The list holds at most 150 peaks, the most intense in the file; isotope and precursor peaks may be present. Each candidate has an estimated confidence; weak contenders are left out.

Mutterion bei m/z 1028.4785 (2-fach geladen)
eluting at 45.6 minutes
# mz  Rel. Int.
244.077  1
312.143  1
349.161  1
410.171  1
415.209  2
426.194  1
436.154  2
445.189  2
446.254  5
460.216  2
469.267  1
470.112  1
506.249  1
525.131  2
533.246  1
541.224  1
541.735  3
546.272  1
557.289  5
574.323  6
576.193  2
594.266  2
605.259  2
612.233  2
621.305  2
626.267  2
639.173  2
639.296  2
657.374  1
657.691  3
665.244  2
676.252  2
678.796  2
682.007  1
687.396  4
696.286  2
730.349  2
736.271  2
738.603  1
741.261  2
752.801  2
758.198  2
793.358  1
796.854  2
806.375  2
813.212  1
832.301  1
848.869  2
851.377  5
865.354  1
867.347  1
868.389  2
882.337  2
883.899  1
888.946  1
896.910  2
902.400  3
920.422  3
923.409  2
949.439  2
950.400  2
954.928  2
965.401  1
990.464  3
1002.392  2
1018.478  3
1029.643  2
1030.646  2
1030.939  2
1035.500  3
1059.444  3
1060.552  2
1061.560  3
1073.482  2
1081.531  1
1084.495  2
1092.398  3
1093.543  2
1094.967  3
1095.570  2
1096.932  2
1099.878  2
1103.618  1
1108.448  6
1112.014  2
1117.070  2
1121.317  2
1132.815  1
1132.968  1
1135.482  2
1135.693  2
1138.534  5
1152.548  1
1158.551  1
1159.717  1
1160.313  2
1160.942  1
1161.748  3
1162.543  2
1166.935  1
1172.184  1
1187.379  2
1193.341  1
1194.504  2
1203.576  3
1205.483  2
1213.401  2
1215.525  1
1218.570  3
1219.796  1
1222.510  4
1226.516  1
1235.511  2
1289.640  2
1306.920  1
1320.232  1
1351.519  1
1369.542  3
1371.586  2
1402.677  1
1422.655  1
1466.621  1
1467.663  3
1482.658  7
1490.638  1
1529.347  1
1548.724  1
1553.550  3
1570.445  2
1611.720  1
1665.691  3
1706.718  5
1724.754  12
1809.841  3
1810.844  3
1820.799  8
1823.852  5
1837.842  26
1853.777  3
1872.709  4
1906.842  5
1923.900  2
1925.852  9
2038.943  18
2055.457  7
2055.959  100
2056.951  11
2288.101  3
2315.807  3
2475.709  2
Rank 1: AYSNGKDDEQNFIQNLSL (confidence 99%)
Elemental formula: C88H134N24O33 | Monoisotopic mass: 2054.9545 Da | Precursor error: -5.9 ppm | Bond coverage: 9 of 17 | Protein match: Exportin-1 (XPO1, O14980) | Protein's organism: Homo sapiens | Observed mass: 2054.942 Da
Marked peaks: {"446.254": "y4", "574.323": "y5", "687.396": "y6", "621.305": "b6", "851.377": "b8", "1108.448": "b10", "1222.510": "b11", "1369.542": "b12", "1482.658": "b13", "1724.754": "b15", "1837.842": "b16", "557.289": "y5-NH3", "902.400": "y16-H2O++", "1205.483": "b11-NH3", "1351.519": "b12-H2O", "796.854": "b14-H2O++", "1706.718": "b15-H2O", "1820.799": "b16-NH3", "1906.842": "b17-H2O", "1194.504": "a11", "1809.841": "a16", "2055.959": "parent", "1810.844": "a16 13C", "2056.951": "parent 13C"}

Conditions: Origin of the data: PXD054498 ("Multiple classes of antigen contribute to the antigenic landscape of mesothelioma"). Source organism: Homo sapiens. Experimental condition: material: pleural effusion cells; clinical group: epithelioid malignant pleural mesothelioma; extract: HLA class I peptides (W6/32 immunoprecipitation). A protease was not used on the sample before the peptides were measured. The experiment used Bruker Daltonics timsTOF series as its mass spectrometer.